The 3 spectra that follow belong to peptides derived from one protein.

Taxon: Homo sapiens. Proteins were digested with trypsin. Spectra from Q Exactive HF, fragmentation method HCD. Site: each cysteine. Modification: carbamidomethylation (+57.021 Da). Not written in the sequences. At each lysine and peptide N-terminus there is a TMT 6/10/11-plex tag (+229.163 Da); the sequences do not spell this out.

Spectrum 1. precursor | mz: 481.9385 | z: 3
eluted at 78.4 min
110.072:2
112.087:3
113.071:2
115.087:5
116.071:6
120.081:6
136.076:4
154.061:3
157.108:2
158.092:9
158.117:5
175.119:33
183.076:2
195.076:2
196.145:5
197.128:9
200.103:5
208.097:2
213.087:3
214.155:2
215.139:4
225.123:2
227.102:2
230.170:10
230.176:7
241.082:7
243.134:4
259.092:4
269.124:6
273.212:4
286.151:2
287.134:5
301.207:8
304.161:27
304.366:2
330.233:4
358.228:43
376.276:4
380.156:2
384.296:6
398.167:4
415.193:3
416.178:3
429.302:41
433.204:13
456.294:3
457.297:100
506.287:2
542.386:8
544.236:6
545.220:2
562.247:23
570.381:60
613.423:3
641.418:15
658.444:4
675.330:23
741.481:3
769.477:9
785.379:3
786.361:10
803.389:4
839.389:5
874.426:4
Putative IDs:
1. AGVLAQLEEER, confident, 99%
Annotation:
- Imm-R-NH3, 112.087
- y1-H2O, 157.108
- y1-NH3, 158.092
- y1, 175.119
- AQ internal, 200.103
- LE-CO internal, 215.139
- LE-H2O internal, 225.123
- cleaved tag, 230.170
- EE-H2O internal, 241.082
- LE internal, 243.134
- EE internal, 259.092
- a1, 273.212
- y2-H2O, 286.151
- y2-NH3, 287.134
- b1, 301.207
- y2, 304.161
- a2, 330.233
- b2, 358.228
- y3-H2O, 415.193
- y3-NH3, 416.178
- a3, 429.302
- y3, 433.204
- b3, 457.297
- a4, 542.386
- y4-H2O, 544.236
- y4-NH3, 545.220
- y4, 562.247
- b4, 570.381
- a5, 613.423
- b5, 641.418
- y5, 675.330
- a6, 741.481
- b6, 769.477
- y6-H2O, 785.379
- y6-NH3, 786.361
- y6, 803.389
- y7, 874.426

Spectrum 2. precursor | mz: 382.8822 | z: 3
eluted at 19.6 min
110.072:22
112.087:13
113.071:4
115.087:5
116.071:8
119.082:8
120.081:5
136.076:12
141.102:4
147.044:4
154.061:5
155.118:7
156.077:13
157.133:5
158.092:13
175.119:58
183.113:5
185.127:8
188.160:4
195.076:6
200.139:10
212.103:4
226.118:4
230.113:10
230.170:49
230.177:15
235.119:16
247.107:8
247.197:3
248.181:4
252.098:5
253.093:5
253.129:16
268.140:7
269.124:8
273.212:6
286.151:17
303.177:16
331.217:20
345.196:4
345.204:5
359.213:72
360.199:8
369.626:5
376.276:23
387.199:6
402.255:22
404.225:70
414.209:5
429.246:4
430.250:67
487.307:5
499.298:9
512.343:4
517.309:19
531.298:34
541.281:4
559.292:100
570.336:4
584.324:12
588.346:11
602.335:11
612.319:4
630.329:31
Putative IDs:
1. EAEALTQR, confident, 99%
Annotation:
- Imm-R-NH3, 112.087
- AL-CO internal, 157.133
- y1-NH3, 158.092
- y1, 175.119
- AL internal, 185.127
- TQ-H2O internal, 212.103
- TQ internal, 230.113
- cleaved tag, 230.170
- y2-NH3, 286.151
- y2, 303.177
- a1, 331.217
- b1, 359.213
- y3-NH3, 387.199
- a2, 402.255
- y3, 404.225
- b2, 430.250
- y4-H2O, 499.298
- y4, 517.309
- a3, 531.298
- b3-H2O, 541.281
- b3, 559.292
- y5-H2O, 570.336
- y5, 588.346
- a4, 602.335
- b4-H2O, 612.319
- b4, 630.329

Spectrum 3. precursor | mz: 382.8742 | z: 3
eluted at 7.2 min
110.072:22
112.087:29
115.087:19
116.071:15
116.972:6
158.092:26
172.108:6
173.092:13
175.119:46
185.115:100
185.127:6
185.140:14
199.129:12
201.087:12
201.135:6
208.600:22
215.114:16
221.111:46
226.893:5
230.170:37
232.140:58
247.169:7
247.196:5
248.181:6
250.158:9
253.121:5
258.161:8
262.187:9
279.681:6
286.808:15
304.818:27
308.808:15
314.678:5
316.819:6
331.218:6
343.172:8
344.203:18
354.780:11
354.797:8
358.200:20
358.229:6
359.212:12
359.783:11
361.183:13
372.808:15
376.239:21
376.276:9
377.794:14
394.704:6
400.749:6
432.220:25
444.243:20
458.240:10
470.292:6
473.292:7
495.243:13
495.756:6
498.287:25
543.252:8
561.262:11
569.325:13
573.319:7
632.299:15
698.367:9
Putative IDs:
1. ERAEAEGR, confident, 99%
Annotation:
- Imm-R-NH3, 112.087
- y1-NH3, 158.092
- y1, 175.119
- y2-NH3, 215.114
- cleaved tag, 230.170
- y2, 232.140
- b2^2, 258.161
- a1, 331.218
- y3-H2O, 343.172
- b4^2, 358.200
- b1, 359.212
- y3, 361.183
- y7^2, 394.704
- y4, 432.220
- b6^2, 458.240
- b2-NH3, 498.287
- y5-H2O, 543.252
- y5, 561.262
- b3-NH3, 569.325
- y6, 632.299
- b4-NH3, 698.367

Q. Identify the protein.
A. Myosin-14 (MYH14, Q7Z406).